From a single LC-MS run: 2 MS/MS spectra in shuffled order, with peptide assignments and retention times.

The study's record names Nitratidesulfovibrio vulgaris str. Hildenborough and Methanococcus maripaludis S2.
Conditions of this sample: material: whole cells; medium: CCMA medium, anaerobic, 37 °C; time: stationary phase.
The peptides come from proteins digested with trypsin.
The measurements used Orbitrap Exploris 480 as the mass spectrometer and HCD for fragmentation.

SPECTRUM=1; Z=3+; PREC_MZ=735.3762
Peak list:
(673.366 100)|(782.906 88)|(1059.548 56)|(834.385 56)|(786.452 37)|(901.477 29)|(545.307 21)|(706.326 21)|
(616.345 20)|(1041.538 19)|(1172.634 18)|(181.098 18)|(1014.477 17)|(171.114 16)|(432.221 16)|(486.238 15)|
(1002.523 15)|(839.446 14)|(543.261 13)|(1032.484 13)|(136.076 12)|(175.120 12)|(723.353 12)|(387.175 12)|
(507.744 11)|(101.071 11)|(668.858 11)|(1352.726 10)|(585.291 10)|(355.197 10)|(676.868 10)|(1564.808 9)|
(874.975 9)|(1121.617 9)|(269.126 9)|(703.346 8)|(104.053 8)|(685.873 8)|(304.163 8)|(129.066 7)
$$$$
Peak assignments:
101.071	immonium Q
104.053	immonium M
129.066	int. GA
136.076	immonium Y
171.114	int. AV
175.120	y1
304.163	y2
355.197	int. PSAV
387.175	b4
432.221	y3
486.238	b5
543.261	b6
545.307	y4
585.291	int. PTLGTD
616.345	y5
673.366	y6
676.868	y13-H2O^2
685.873	y13^2
706.326	b7
786.452	y7
834.385	b8
901.477	y8
1002.523	y9
1014.477	b10-H2O
1032.484	b10
1041.538	y10-H2O
1059.548	y10
1172.634	y11
1352.726	y13-H2O
Match: MPSAVGYQPTLGTDLGALQER 99%
RT (min): 33.5

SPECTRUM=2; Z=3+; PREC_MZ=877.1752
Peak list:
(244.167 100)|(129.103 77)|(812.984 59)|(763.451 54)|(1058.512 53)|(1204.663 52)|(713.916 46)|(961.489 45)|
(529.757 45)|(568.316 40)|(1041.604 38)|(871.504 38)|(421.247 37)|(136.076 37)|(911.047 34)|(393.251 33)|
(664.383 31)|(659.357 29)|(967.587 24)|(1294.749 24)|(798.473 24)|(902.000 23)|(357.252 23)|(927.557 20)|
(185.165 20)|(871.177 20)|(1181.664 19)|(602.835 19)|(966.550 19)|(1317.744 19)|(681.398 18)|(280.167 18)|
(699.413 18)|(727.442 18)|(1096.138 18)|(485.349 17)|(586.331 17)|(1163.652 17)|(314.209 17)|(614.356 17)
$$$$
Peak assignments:
129.103	y1-H2O
136.076	immonium Y
244.167	y2
314.209	int. SII
357.252	y3
421.247	b4-H2O
485.349	y4
568.316	b5-H2O
586.331	b5
602.835	y10^2
681.398	b6-H2O
699.413	b6
871.177	precursor-H2O^3
871.504	precursor-NH3^3
902.000	y16^2
927.557	y8
1041.604	y9
1096.138	y19^2
1181.664	b11-H2O
1204.663	y10
1294.749	b12-H2O
1317.744	y11
Match: EPVIFLKPTSSIIYNEEAIKIPK 99%
RT (min): 34.4